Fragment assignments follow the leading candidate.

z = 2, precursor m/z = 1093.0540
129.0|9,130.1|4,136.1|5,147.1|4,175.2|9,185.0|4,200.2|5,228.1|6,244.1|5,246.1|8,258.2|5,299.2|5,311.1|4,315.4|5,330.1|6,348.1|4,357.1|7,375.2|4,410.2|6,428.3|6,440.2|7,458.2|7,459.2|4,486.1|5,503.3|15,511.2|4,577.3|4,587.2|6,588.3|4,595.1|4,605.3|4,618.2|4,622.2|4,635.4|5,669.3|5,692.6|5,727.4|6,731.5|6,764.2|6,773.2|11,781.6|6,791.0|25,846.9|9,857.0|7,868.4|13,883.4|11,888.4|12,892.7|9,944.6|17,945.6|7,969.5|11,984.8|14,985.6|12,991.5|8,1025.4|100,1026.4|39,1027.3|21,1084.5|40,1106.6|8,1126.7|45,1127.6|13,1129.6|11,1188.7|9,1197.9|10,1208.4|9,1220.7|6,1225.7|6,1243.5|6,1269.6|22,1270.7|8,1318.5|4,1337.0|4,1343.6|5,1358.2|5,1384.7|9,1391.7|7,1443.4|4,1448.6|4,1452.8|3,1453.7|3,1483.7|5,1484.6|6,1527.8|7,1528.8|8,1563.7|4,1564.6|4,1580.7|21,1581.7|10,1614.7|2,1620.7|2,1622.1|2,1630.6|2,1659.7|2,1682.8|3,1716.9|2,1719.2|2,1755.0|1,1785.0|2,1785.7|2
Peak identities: 129.0 is y1-H2O | 136.1 is imm Y | 147.1 is y1 | 330.1 is b3 | 440.2 is b5-H2O | 458.2 is b5 | 503.3 is y4 | 577.3 is a6 | 587.2 is b6-H2O | 605.3 is b6 | 618.2 is y5 | 635.4 is y10^2+ | 731.5 is y6 | 773.2 is a8 | 791.0 is y13^2+ | 868.4 is y7 | 888.4 is a9 | 892.7 is y15^2+ | 969.5 is y8 | 984.8 is y17^2+ | 1106.6 is y9 | 1269.6 is y10 | 1270.7 is y10 isotope | 1384.7 is y11 | 1483.7 is y12 | 1563.7 is y13-NH3 | 1564.6 is y13-NH3 isotope | 1580.7 is y13 | 1581.7 is y13 isotope | 1682.8 is b15 | 1785.0 is y15
Likeliest peptide: TDLAGFPVDYHTHLDSLRK
Assignment confidence: confident, 99%
PTMs: none
Elemental formula: C98H149N27O30
Monoisotopic mass: 2184.0964 Da
Intensity explained: 31%
Cleavages seen: 15 of 18
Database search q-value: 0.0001
Protein match: Serine/threonine-protein kinase PAK 5 (Pak5, Q8C015)
Protein positions: 190-208
Measured neutral mass: 2184.093 Da
Stretches of unproven order: T1-D2, S16-R18

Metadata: The peptides result from digestion with trypsin. Instrument: Orbitrap Fusion, HCD. Low-resolution MS/MS; allow 0.5 m/z on fragment masses.